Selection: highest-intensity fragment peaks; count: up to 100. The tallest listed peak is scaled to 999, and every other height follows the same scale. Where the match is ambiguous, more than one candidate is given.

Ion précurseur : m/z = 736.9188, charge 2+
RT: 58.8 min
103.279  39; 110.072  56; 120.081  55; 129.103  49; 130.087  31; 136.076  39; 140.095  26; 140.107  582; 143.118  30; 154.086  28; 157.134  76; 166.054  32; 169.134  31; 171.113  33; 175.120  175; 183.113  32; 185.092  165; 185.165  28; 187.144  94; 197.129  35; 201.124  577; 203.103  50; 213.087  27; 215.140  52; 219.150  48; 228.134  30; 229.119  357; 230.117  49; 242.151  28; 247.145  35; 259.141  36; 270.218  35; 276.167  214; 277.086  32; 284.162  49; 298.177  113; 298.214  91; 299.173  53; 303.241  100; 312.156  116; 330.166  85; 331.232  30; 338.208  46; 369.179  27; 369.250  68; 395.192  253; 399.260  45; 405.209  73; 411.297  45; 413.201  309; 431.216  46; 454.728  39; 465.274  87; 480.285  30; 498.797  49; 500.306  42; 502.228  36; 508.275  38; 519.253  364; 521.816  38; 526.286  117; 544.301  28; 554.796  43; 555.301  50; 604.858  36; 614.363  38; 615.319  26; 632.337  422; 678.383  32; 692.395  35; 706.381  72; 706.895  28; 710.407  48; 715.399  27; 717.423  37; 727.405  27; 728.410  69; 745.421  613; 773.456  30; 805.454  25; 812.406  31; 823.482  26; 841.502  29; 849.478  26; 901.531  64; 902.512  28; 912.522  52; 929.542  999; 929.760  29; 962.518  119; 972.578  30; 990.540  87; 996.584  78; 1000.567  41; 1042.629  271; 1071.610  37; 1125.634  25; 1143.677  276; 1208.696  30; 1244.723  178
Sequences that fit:
* DITTIK(+56.03)LLNETR (0.90)
Chemical formula: C64H113N17O22 | Intensity explained: 65% | Bond coverage: 10 of 11 | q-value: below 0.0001 | Taxon: Homo sapiens | Precursor neutral mass: 1471.823 Da
Fragment ions: {"175.120": "y1+", "185.092": "TT-H2O internal", "187.144": "IT-CO internal", "197.129": "IT-H2O internal", "201.124": "a2+", "203.103": "TT internal", "215.140": "IT internal", "228.134": "LN internal", "229.119": "b2+", "259.141": "y2-NH3+", "270.218": "IK(+56.03)-CO internal", "276.167": "y2+", "298.214": "IK(+56.03) internal", "312.156": "b3-H2O+", "330.166": "b3+", "399.260": "TIK(+56.03) internal", "405.209": "y3+", "411.297": "IK(+56.03)L internal", "413.201": "b4-H2O+", "431.216": "b4+", "465.274": "y7++", "500.306": "TTIK(+56.03) internal", "502.228": "y4-NH3+", "519.253": "y4+", "521.816": "y8++", "526.286": "b5-H2O+", "544.301": "b5+", "632.337": "y5+", "710.407": "b6-H2O+", "727.405": "y6-H2O+", "728.410": "b6+", "745.421": "y6+", "841.502": "b7+", "912.522": "y7-NH3+", "929.542": "y7+", "1042.629": "y8+", "1143.677": "y9+", "1244.723": "y10+"}

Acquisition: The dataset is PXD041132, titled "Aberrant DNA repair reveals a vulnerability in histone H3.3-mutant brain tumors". The sample is from Homo sapiens. Conditions of this sample: strain: U2OS; material: cells (histone gel bands from total extract). Enzyme: trypsin. Instrument: Q Exactive HF, HCD.